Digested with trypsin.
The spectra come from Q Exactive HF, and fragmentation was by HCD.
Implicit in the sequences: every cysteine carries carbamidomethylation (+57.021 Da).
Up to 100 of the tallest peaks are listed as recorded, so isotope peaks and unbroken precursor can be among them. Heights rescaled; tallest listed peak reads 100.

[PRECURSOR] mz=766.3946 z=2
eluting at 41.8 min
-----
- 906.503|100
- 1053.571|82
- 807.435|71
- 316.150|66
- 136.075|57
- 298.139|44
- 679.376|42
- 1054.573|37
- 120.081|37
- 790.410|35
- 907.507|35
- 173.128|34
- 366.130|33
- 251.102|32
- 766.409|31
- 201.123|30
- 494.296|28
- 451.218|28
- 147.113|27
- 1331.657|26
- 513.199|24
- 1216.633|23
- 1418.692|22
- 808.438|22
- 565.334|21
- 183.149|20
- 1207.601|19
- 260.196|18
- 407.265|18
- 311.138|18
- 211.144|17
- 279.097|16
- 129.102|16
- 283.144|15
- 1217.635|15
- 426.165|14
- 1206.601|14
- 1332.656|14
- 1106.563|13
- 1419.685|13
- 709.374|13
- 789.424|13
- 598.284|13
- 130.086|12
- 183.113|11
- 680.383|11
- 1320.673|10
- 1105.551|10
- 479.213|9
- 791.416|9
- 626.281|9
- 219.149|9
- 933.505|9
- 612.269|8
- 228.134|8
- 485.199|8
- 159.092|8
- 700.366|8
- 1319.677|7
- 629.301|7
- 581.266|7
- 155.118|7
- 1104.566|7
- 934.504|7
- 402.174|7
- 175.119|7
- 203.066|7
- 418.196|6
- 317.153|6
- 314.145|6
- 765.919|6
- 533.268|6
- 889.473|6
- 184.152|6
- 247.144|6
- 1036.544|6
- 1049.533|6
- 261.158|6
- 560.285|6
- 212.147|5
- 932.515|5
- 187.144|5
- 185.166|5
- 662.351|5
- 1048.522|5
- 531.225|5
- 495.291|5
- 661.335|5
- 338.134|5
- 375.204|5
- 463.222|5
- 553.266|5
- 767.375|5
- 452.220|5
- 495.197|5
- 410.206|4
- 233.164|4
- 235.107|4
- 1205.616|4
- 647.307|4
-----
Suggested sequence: LSDYFVQNASFLK
ID confidence: almost certain
PTMs: none; Formula: C72H106N16O21; Calculated monoisotopic mass: 1530.7718 Da; Precursor mass error: +1.8 ppm; Intensity explained: 79%; Backbone bonds with an ion: 12 of 12; Precursor neutral mass: 1530.775 Da; Order not fixed by the main ion series: none
Ions assigned:
| m/z | ion |
|---|---|
| 906.503 | y8+ |
| 1053.571 | y9+ |
| 807.435 | y7+ |
| 316.150 | b3+ |
| 136.075 | imm(Y) |
| 298.139 | b3-H2O+ |
| 679.376 | y6+ |
| 1054.573 | y9+ 13C |
| 120.081 | imm(F) |
| 790.410 | y7-NH3+ |
| 907.507 | y8+ 13C |
| 173.128 | a2+ |
| 366.130 | internal-SDY |
| 251.102 | internal-DY-CO |
| 201.123 | b2+ |
| 494.296 | y4+ |
| 451.218 | a4+ |
| 147.113 | y1+ |
| 1331.657 | y11+ |
| 513.199 | internal-SDYF |
| 1216.633 | y10+ |
| 1418.692 | y12+ |
| 808.438 | y7+ 13C |
| 565.334 | y5+ |
| 260.196 | y2+ |
| 407.265 | y3+ |
| 311.138 | internal-YF |
| 279.097 | internal-DY |
| 129.102 | y1-H2O+ |
| 283.144 | internal-YF-CO |
| 1217.635 | y10+ 13C |
| 426.165 | internal-DYF |
| 1332.656 | y11+ 13C |
| 1419.685 | y12+ 13C |
| 789.424 | y7-H2O+ |
| 598.284 | a5+ |
| 130.086 | y1-NH3+ |
| 183.113 | b2-H2O+ |
| 680.383 | y6+ 13C |
| 479.213 | b4+ |
| 791.416 | y7-NH3+ 13C |
| 626.281 | b5+ |
| 219.149 | internal-FV-CO |
| 228.134 | internal-VQ |
| 203.066 | internal-SD |
| 317.153 | b3+ 13C |
| 314.145 | internal-QNA |
| 889.473 | y8-NH3+ |
| 247.144 | internal-FV |
| 1036.544 | y9-NH3+ |
| 261.158 | internal-FL |
| 662.351 | y6-NH3+ |
| 375.204 | internal-FVQ |
| 452.220 | a4+ 13C |
| 410.206 | internal-YFV |
| 233.164 | internal-FL-CO |
| 235.107 | internal-SF |